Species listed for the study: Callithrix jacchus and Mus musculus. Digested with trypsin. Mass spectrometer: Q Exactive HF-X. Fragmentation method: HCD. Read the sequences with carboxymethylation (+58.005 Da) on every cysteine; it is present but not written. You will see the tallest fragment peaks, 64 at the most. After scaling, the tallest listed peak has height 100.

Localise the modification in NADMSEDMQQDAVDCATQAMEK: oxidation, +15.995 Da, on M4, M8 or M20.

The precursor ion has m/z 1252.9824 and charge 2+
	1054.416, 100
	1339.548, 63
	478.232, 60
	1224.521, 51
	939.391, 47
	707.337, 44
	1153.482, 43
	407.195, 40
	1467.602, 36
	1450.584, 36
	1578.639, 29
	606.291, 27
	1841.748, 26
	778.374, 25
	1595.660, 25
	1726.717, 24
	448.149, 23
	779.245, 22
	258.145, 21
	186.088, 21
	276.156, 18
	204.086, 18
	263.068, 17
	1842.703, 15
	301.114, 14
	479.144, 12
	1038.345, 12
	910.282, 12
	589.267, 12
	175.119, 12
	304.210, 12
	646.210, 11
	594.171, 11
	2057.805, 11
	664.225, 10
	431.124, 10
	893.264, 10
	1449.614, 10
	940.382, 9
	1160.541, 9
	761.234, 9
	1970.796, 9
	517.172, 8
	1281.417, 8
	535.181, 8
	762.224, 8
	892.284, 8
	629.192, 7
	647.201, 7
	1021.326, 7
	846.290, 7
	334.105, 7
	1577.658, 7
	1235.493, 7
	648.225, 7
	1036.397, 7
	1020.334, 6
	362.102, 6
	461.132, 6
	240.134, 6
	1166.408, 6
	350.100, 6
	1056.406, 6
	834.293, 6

Result: site M4, NADM(ox)SEDMQQDAVDCATQAMEK. b4 at 448.149, y15 at 1726.717 and y16 at 1841.748: consistent with M4, not with M8. There is a fit between y4 at 478.232, y9 at 1054.416 and y12 at 1339.548 and M4, and none between y4 at 478.232, y9 at 1054.416 and y12 at 1339.548 and M20.

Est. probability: 99%
Annotation:
1054.416 y9
1339.548 y12
478.232 y4
1224.521 y11
939.391 y8
707.337 y6
1153.482 y10
407.195 y3
1467.602 y13
1450.584 y13-NH3
1578.639 y14-NH3
606.291 y5
1841.748 y16
778.374 y7
1595.660 y14
1726.717 y15
448.149 b4
779.245 b7
258.145 y2-H2O
186.088 b2
276.156 y2
263.068 internal DM(ox)
301.114 b3
479.144 internal DM(ox)SE
1038.345 b9
910.282 b8
589.267 y5-NH3
646.210 b6-H2O
2057.805 y18
664.225 b6
431.124 b4-NH3
893.264 b8-NH3
761.234 b7-H2O
517.172 b5-H2O
535.181 b5
762.224 b7-NH3
892.284 b8-H2O
647.201 b6-NH3
1021.326 b9-NH3
846.290 b8-CH4SO
334.105 internal ADM(ox)
1577.658 y14-H2O
1036.397 y9-H2O
1020.334 b9-H2O
1166.408 b10
350.100 internal DM(ox)S